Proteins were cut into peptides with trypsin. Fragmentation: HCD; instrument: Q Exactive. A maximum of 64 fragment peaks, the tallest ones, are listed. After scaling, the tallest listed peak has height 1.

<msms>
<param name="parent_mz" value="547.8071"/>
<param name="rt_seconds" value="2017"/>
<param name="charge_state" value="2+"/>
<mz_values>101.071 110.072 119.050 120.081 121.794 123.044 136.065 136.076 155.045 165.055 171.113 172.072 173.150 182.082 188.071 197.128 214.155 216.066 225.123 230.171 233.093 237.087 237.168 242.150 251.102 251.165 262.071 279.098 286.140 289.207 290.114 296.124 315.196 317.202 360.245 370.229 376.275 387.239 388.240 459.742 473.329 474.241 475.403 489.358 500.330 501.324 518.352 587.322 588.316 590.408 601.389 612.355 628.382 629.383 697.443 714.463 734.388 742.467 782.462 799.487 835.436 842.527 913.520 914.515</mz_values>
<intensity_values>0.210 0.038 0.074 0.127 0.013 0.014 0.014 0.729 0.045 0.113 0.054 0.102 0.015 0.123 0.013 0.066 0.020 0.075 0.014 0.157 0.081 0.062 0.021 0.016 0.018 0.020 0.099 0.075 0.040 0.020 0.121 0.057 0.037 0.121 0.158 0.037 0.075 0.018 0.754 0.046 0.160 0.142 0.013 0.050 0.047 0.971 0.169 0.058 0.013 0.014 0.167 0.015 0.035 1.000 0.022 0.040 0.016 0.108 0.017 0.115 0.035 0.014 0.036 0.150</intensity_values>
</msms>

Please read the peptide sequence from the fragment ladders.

The uncharged mass of the precursor at m/z 547.8071 (2+) is 1093.600 Da.

Stepping through the b ions from the N-terminus, beginning from a proton (1.007):
b1 317.202: +316.195 = S with the terminal +229.16
b2 388.240: +71.038 = A
b3 501.324: +113.084 = L/I
b4 629.383: +128.059 = Q
b5 742.467: +113.084 = L/I
b6 799.487: +57.020 = G
Taking water and the last b ion from MH+ leaves 277.11 = a gap, perhaps N + Y

The steps fix [TMT6plex]-SALQLG<gap 277.11>, where a mass stands for residues that they leave open. Read L as L or I.

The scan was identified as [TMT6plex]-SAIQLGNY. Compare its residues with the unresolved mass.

277.11: NY, 277.106 by calculation
Peptide mass: 1093.597 Da (calculated).

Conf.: confident, 99%
Labelled peaks: y(1) +Y 182.082, y(2) +N 296.124, b(1) +[TMT6plex]-S 317.202, b(2) +A 388.240, b(3) +I 501.324, b(4) +Q 629.383, b(5) +L 742.467, b(6) +G 799.487, y(2)-17 279.098, b(2)-18 370.229, b(4)-17 612.355, b(6)-17 782.462, a(1) 289.207, a(2) 360.245, a(3) 473.329, a(4) 601.389, int. LG 171.113, int. GN 172.072, int. IQ-28 214.155, int. IQ 242.150, Imm-Q 101.071, Imm-Y 136.076, whole tag 230.171